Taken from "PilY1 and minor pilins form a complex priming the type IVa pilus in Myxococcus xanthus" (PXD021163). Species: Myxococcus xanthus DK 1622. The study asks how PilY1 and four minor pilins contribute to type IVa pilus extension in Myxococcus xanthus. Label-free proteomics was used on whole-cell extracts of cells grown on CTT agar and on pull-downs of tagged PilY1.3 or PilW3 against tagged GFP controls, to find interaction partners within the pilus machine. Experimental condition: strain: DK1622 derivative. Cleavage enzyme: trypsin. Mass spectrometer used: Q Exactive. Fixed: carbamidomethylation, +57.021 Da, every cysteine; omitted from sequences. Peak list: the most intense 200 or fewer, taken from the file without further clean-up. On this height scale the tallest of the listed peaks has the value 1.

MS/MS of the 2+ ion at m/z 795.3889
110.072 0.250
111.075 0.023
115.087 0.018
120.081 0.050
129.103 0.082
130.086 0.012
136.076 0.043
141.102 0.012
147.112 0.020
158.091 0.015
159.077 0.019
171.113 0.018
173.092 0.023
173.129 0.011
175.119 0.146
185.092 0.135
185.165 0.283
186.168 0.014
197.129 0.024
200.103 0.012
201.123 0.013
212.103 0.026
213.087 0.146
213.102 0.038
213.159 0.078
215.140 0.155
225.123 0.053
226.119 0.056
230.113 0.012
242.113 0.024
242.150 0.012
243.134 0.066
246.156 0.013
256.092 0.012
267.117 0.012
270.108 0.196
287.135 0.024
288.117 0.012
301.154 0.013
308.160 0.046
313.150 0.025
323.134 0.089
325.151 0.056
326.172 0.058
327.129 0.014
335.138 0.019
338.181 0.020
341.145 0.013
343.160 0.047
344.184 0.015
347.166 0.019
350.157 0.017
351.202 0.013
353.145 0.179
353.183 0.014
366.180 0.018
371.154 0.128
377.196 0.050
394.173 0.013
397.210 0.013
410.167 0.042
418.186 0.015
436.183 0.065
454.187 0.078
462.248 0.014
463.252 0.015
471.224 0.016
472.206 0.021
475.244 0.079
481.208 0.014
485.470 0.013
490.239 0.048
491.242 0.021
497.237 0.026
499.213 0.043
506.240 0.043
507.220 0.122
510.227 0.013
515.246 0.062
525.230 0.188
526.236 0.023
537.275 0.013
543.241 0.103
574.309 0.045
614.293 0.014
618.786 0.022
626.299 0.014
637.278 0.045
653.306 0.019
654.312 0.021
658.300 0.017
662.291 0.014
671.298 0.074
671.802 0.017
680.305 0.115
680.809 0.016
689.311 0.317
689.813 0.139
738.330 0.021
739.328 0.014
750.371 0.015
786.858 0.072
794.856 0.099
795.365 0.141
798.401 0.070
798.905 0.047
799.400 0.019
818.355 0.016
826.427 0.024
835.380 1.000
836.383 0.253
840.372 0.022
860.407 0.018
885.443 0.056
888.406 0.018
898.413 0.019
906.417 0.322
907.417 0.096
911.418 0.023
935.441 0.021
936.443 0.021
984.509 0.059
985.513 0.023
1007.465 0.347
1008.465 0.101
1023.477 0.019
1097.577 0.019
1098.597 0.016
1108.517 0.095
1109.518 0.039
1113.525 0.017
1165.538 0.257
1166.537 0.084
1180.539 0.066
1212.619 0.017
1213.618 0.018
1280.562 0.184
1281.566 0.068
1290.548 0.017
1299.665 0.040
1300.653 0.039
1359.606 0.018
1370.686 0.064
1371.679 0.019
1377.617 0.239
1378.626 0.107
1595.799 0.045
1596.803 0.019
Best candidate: LVPDGTTAPTMEMAR
Conf.: 0.99
Lower-ranked matches: none
Formula: C66H112N18O23S2
Monoisotopic mass: 1588.7589 Da
Explained intensity: 57%
Cleavages seen: 13 of 14
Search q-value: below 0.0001
Protein: Thiol-disulfide oxidoreductase resA (resA, Q1DAK6)
Protein positions: 33-47
Measured neutral mass: 1588.763 Da
Order not shown by the fragments: L1-V2
Peaks accounted for:
835.380	y7
1007.465	y9
906.417	y8
689.311	y13(2+)
185.165	a2
1165.538	y11
836.383	y7 13C
1377.617	y13
270.108	int PDG
1280.562	y12
175.119	y1
213.087	int PD
689.813	y13(2+) 13C
185.092	int PD-CO
371.154	int PDGT
680.305	y13-H2O(2+)
1378.626	y13 13C
543.241	int PDGTTA
1008.465	y9 13C
907.417	y8 13C
1108.517	y10
1166.537	y11 13C
213.159	b2
1281.566	y12 13C
377.196	y3
637.278	y5
506.240	y4
1109.518	y10 13C
197.129	int VP
173.092	int TA
738.330	y6
472.206	int PDGTT
159.077	int GT
888.406	y8-H2O
1359.606	y13-H2O
680.809	y13-H2O(2+) 13C
818.355	y7-NH3
158.091	y1-NH3
739.328	y6 13C
186.168	a2 13C
246.156	y2